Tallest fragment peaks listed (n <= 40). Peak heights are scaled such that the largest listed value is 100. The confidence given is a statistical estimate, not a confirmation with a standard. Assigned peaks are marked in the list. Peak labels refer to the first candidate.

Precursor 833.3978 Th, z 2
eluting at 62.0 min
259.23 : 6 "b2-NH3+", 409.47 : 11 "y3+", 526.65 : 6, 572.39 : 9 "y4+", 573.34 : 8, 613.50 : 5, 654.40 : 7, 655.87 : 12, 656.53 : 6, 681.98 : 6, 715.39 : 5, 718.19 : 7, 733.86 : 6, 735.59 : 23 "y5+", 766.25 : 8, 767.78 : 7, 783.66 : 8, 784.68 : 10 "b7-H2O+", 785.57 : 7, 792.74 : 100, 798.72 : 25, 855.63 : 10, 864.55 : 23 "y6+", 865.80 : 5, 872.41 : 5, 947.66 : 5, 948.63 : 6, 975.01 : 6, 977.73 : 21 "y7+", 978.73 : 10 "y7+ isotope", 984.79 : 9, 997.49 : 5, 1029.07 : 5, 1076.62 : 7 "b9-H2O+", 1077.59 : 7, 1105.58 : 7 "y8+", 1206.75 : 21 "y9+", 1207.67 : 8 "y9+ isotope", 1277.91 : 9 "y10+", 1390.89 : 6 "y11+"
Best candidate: QM[Oxidation]LATQLEYYFSR [almost certain]
Modified residues: oxidation on M2
Molecular formula: C75H112N18O23S
Share of listed intensity explained: 37%
Bonds covered: 9 of 12
Taxon: Drosophila melanogaster
Stretches of unproven order: Q1-M2, F11-R13

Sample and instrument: Sample organism: Drosophila melanogaster. S2 cells transfected with kinases, tagged TIM/PER and PRL-1 or PRL-1 dsRNA; copper induction, MG132 and cycloheximide; immunoprecipitation, SDS-PAGE band excision, in-gel digestion; LTQ Orbitrap Elite phosphosite identification (Proteome Discoverer msf results). Cleavage enzyme: trypsin. Acquired on LTQ Orbitrap Elite with CID. Fragment tolerance: 0.5 m/z.